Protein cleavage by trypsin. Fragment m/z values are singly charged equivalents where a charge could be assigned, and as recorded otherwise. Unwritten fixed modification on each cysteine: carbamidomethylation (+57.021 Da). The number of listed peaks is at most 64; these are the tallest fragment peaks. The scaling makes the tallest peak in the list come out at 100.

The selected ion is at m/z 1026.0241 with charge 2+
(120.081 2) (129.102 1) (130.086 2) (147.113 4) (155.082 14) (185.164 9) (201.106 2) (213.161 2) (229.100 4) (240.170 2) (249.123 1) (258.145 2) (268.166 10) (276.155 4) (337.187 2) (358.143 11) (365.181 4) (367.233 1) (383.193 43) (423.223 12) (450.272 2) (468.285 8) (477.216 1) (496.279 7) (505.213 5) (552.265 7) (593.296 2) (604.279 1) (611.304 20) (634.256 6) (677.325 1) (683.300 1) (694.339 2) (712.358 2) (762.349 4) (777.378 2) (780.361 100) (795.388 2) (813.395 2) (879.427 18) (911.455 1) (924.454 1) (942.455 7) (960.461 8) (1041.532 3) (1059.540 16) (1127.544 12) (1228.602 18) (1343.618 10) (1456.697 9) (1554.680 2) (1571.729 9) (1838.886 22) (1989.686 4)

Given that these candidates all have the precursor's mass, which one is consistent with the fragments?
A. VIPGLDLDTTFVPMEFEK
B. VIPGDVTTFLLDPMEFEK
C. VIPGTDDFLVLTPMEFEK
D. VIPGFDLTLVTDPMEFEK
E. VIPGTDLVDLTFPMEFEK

VIPGLDLDTTFVPMEFEK (A). Matches (b and y ions) = 15 for A, 9 for B, 10 for C, 9 for D and 10 for E.

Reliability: 99%
Marked peaks: 120.08 = imm F | 129.10 = y1-18 | 130.09 = y1-17 | 147.11 = y1 | 155.08 = PG internal | 185.16 = a2 | 201.11 = PM-28 internal | 213.16 = b2 | 229.10 = PM internal | 249.12 = TF internal | 258.15 = y2-18 | 268.17 = IPG internal | 276.16 = y2 | 358.14 = PME internal | 367.23 = b4 | 383.19 = PGLD internal | 423.22 = y3 | 496.28 = PGLDL internal | 505.21 = PMEF internal | 552.27 = y4 | 611.30 = PGLDLD internal | 634.26 = PMEFE internal | 683.30 = y5 | 762.35 = y6-18 | 780.36 = y6 | 879.43 = y7 | 1127.54 = y9 | 1228.60 = y10 | 1343.62 = y11 | 1456.70 = y12 | 1571.73 = y13 | 1838.89 = y16